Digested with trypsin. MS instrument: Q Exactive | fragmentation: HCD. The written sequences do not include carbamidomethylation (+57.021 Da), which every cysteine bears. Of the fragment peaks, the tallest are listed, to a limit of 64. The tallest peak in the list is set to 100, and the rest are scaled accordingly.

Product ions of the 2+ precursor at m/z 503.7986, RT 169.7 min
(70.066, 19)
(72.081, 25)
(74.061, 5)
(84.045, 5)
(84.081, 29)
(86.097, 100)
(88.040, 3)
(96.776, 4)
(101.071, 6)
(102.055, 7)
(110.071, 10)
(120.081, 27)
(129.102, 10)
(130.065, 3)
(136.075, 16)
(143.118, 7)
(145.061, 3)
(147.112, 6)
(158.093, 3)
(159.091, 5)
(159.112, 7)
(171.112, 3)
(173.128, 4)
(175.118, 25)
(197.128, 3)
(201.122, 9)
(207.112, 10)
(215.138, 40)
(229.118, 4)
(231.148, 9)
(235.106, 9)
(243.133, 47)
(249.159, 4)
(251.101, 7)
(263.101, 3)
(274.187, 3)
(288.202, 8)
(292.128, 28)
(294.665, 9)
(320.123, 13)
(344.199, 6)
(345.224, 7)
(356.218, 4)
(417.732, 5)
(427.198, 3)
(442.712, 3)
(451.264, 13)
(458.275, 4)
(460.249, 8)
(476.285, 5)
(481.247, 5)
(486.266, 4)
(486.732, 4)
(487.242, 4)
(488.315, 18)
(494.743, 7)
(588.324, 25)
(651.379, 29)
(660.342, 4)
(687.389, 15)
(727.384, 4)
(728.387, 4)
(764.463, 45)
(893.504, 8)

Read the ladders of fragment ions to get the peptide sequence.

Precursor m/z 503.7986, charge 2+, neutral mass 1005.583 Da.

y ladder from the C-terminus, baseline water + proton = 19.018:
y1 175.118: +156.100 = R
y2 274.187: +99.069 = V
y4 488.315: +214.128 = possibly L/I + T (order not shown)
y5 651.379: +163.064 = Y
y6 764.463: +113.084 = L/I
y7 893.504: +129.041 = E
Step from the final y ion to the whole peptide (MH+): 113.09 = L/I

b series, read from the N-terminus, starting from a proton (1.007):
b2 243.133: +242.126 = possibly E + L/I, or K + N (order not shown)
b3 356.218: +113.085 = L/I

Together the steps give LELY(214.128 Da)VR, with each open stretch written as its mass. L is written for L/I.

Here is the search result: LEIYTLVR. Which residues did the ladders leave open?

The gap of 214.128 is TL, calculated 214.132.
The whole peptide comes to 1005.586 Da, against 1005.583 measured.

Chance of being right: 99%
Fragment ions: {"175.118": "y1", "274.187": "y2", "488.315": "y4", "651.379": "y5", "764.463": "y6", "893.504": "y7", "243.133": "b2", "356.218": "b3", "158.093": "y1-NH3", "215.138": "a2", "72.081": "Imm-V", "74.061": "Imm-T", "84.045": "Imm-E-H2O", "86.097": "Imm-L/I", "102.055": "Imm-E", "136.075": "Imm-Y"}